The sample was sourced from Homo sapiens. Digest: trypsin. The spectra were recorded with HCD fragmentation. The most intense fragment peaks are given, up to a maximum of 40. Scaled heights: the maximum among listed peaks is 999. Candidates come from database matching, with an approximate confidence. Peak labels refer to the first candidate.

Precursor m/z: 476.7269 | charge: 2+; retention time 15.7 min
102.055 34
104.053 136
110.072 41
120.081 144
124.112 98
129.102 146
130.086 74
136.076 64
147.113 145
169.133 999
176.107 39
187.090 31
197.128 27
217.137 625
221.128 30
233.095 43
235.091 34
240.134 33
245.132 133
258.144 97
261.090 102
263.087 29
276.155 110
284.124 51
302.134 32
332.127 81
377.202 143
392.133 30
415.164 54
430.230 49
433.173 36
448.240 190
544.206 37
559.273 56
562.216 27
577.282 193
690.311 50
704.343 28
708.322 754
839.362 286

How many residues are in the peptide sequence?
8 residues in total.

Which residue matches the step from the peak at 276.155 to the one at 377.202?
The gap is 101.047, which matches threonine (T), residue mass 101.048.

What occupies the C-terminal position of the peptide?
Lysine [K].

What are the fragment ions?
y1 147.113 | y2 276.155 | y3 377.202 | y4 448.240 | y5 577.282 | y6 708.322 | y7 839.362 | b2 245.132 | y1-18 129.102 | y1-17 130.086 | y2-18 258.144 | y4-18 430.230 | y5-18 559.273 | y6-18 690.311 | a2 217.137 | int(ME-28) 233.095 | int(MM-28) 235.091 | int(ME) 261.090 | int(MM) 263.087 | int(EAT-18) 284.124 | int(EAT) 302.134 | int(MEA) 332.127 | int(MME) 392.133 | int(MEAT) 433.173 | immonium E 102.055 | immonium M 104.053

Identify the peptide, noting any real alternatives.
LMMEATEK (secure, 99%)

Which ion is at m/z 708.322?
m/z 708.322: y6, the last 6 residues (MEATEK), charge 1+.

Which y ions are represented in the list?
y1, y2, y3, y4, y5, y6 and y7.